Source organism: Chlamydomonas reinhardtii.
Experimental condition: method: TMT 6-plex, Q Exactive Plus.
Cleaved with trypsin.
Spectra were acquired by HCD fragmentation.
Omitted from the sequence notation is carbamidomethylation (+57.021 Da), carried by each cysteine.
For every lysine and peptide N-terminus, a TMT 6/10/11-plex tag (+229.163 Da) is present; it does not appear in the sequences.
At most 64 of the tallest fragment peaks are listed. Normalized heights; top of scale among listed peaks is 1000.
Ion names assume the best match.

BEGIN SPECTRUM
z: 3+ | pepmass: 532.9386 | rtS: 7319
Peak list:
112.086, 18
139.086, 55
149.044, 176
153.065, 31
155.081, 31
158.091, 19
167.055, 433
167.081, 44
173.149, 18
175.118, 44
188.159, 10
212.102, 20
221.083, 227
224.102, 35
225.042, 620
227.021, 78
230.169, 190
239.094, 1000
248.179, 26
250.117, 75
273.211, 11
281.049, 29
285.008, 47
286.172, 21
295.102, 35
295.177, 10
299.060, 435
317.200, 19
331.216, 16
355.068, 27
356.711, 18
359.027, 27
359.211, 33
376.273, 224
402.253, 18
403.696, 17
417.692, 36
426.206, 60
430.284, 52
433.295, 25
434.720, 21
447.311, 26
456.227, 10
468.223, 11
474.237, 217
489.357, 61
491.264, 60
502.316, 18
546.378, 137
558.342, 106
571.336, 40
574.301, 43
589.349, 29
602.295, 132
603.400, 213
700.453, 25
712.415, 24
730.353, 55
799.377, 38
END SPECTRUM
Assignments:
- int(PGG), 212.102
- cleaved tag, 230.169
- a1, 331.216
- b1, 359.211
- y1, 376.273
- b2-H2O, 456.227
- b2, 474.237
- y2, 489.357
- y3, 546.378
- a3, 574.301
- b3, 602.295
- y4, 603.400
- y5, 700.453
- b4, 730.353
- b5-H3PO4, 799.377
Suggested sequence: EDQQS(ph)PGGLK (prob. 0.99)
Calculated monoisotopic mass: 1595.7962 Da
Precursor error: -1.4 ppm
Explained intensity: 25%
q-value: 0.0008
Precursor neutral mass: 1595.794 Da